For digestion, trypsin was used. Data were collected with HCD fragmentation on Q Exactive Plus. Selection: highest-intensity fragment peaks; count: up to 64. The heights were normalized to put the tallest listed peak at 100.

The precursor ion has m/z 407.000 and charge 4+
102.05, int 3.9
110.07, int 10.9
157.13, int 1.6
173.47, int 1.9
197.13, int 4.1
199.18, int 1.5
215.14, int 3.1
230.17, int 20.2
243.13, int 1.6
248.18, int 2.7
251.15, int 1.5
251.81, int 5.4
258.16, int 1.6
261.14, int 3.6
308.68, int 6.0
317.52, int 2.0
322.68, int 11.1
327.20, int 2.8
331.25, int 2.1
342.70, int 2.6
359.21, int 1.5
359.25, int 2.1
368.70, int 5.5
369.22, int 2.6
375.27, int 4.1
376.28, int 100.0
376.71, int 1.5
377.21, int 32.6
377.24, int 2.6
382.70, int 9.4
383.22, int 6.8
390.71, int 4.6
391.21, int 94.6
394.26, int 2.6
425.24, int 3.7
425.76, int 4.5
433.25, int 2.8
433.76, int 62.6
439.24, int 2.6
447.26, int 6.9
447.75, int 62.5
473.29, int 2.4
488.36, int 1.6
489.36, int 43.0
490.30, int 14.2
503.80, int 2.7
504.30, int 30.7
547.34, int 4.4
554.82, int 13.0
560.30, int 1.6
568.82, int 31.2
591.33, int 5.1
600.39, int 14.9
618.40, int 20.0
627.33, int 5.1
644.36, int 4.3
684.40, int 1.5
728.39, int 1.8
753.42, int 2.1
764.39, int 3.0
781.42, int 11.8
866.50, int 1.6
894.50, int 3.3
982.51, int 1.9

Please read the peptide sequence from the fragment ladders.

Neutral precursor mass: 1623.971 Da, from m/z 407.000 at charge 4+.

y series (read from the C-terminus; start 19.018, water plus a proton):
y1 376.28: +357.26 = K(+229.16)
y2 489.36: +113.08 = L/I
y3 618.40: +129.04 = E
Gap between the last y ion and the whole peptide (MH+): 1006.58 = a gap, left open

b ladder, read from the N-terminal end, beginning with a proton (1.007):
b1 359.21: +358.20 = E with the terminal +229.16
b3 644.36: +285.15 = a gap consistent with E + R, or V + W
b4 781.42: +137.06 = H
b5 894.50: +113.08 = L/I

Across the two ladders, b 894.50 to the complement of y 618.40: 113.09 = L/I

So far the sequence reads (+229.16)-E[285.15 Da]HLLELK(+229.16), with masses in place of the unread parts. Any L could be I.

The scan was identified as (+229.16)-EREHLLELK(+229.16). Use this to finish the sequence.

285.15 Da is RE, whose residues add up to 285.144.
Calculated mass 1623.971 Da; observed 1623.971 Da.

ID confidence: 99%
Fragment assignments: 376.28 -> y1 | 489.36 -> y2 | 618.40 -> y3 | 359.21 -> b1 | 258.16 -> b2++ | 644.36 -> b3 | 322.68 -> b3++ | 781.42 -> b4 | 391.21 -> b4++ | 261.14 -> b4+++ | 894.50 -> b5 | 447.75 -> b5++ | 504.30 -> b6++ | 568.82 -> b7++ | 359.25 -> y1-NH3 | 600.39 -> y3-H2O | 627.33 -> b3-NH3 | 764.39 -> b4-NH3 | 382.70 -> b4-NH3++ | 439.24 -> b5-NH3++ | 560.30 -> b7-NH3++ | 753.42 -> a4 | 866.50 -> a5 | 215.14 -> internal LE-CO | 243.13 -> internal LE | 251.15 -> internal HL | 102.05 -> Imm-E | 110.07 -> Imm-H | 230.17 -> whole tag